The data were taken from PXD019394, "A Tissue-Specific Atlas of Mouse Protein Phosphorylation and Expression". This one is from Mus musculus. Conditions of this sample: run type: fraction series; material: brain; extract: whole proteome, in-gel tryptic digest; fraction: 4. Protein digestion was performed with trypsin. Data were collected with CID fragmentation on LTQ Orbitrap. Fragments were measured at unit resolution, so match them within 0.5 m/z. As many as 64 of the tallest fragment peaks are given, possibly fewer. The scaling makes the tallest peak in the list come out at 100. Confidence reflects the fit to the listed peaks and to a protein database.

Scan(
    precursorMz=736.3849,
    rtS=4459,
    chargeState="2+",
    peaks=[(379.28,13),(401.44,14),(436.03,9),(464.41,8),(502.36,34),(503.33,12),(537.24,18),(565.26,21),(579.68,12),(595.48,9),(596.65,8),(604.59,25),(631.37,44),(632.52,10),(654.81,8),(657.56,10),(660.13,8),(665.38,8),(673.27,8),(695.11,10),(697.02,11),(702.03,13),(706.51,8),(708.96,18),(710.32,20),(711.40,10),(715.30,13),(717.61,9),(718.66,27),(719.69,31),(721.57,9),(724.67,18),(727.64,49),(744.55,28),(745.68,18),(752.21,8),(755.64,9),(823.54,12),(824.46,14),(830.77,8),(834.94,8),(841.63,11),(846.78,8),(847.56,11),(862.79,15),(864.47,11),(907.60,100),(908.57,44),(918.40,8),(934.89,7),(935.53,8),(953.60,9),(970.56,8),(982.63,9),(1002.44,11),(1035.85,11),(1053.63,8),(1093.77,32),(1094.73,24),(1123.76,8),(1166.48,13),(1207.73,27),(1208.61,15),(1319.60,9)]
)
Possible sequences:
1) YTNWYLETLLR, 99%
Mods: none
Elemental formula: C70H102N16O19
Precursor mass error: +3.1 ppm
Order taken from the database: L9-R11
Ion assignments: [(379.28, "b3"), (401.44, "y3"), (502.36, "y4"), (503.33, "y4 13C"), (537.24, "a4"), (565.26, "b4"), (604.59, "y9^2+"), (631.37, "y5"), (632.52, "y5 13C"), (654.81, "y10^2+"), (710.32, "b5-18"), (727.64, "precursor-18^2+"), (744.55, "y6"), (823.54, "b6-18"), (824.46, "b6-17"), (907.60, "y7"), (908.57, "y7 13C"), (970.56, "b7"), (1053.63, "b8-18"), (1093.77, "y8"), (1094.73, "y8 13C"), (1207.73, "y9"), (1208.61, "y9 13C")]